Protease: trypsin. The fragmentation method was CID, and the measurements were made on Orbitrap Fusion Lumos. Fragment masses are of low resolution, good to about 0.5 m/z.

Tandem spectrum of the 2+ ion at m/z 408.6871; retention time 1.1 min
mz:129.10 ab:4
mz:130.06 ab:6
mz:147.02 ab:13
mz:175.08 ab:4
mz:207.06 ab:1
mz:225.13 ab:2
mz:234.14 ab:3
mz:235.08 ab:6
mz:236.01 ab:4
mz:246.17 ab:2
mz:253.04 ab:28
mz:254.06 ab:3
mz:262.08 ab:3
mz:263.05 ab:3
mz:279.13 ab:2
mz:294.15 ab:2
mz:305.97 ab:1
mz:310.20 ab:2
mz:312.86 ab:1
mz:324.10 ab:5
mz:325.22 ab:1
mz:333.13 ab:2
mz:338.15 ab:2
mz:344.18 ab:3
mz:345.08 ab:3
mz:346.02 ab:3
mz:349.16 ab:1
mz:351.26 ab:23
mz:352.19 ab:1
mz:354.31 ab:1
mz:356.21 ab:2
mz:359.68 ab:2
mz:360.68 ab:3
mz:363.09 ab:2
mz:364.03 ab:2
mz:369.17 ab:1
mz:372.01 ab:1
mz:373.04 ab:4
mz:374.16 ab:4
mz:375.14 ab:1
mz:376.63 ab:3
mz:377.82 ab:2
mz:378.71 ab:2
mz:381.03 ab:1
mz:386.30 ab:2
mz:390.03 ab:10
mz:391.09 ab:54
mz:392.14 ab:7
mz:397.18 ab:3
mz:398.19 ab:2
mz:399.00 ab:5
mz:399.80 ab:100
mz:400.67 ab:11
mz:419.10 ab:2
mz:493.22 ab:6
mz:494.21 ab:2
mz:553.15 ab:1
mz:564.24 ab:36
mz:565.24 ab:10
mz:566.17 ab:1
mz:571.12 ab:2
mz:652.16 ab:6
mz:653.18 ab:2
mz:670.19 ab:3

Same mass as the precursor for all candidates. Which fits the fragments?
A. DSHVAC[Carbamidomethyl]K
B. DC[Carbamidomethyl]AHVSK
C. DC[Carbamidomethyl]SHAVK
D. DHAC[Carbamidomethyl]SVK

Option: D; peptide: DHAC[Carbamidomethyl]SVK.

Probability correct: 0.99
Peaks accounted for: 129.10 -> y1-H2O | 130.06 -> y1-NH3 | 147.02 -> y1 | 225.13 -> a2 | 235.08 -> b2-H2O | 246.17 -> y2 | 253.04 -> b2 | 324.10 -> b3 | 351.26 -> y6^2 | 399.80 -> p-H2O^2 | 493.22 -> y4 | 494.21 -> y4 isotope | 564.24 -> y5 | 565.24 -> y5 isotope | 652.16 -> b6-H2O | 653.18 -> b6-H2O isotope | 670.19 -> b6